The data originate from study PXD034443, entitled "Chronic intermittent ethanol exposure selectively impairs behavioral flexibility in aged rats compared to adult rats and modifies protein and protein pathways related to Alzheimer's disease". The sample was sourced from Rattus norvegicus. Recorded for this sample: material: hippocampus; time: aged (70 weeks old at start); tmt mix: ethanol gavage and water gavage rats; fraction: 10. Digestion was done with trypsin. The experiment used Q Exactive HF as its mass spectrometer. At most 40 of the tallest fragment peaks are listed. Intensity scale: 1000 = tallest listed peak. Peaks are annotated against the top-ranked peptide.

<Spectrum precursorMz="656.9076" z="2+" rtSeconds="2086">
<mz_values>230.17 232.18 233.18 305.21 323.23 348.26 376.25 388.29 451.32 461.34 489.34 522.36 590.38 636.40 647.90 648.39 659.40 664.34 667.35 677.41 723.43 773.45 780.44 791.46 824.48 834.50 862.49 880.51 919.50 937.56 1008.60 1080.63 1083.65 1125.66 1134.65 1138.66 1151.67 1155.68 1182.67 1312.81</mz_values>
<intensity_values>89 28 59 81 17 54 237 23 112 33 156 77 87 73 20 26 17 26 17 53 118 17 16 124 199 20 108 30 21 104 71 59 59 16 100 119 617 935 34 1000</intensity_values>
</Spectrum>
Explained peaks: y(1) at 451.32 | y(2) at 522.36 | y(3) at 636.40 | y(4) at 723.43 | y(5) at 824.48 | y(6) at 937.56 | b(1) at 376.25 | b(2) at 489.34 | b(3) at 590.38 | b(4) at 677.41 | b(5) at 791.46 | b(6) at 862.49 | b(4)-H2O at 659.40 | b(5)-H2O at 773.45 | a(1) at 348.26 | a(2) at 461.34 | a(6) at 834.50 | parent-H2O^2 at 647.90 | parent-NH3^2 at 648.39 | parent at 1312.81 | cleaved tag at 305.21
Best match: [+304.2071]-AITSNAK[+304.2071], 0.99
PTMs: a TMTpro tag on the N-terminus and a TMTpro tag on K7 | Elemental formula: C45[13C]14H103N11[15N]4O17 | Explained intensity: 54% | Backbone bonds with an ion: 6 of 6 | Protein match: Peptidyl-prolyl cis-trans isomerase FKBP8 (Fkbp8, Q3B7U9) | Taxon: Rattus norvegicus | Residues the ladder does not order: none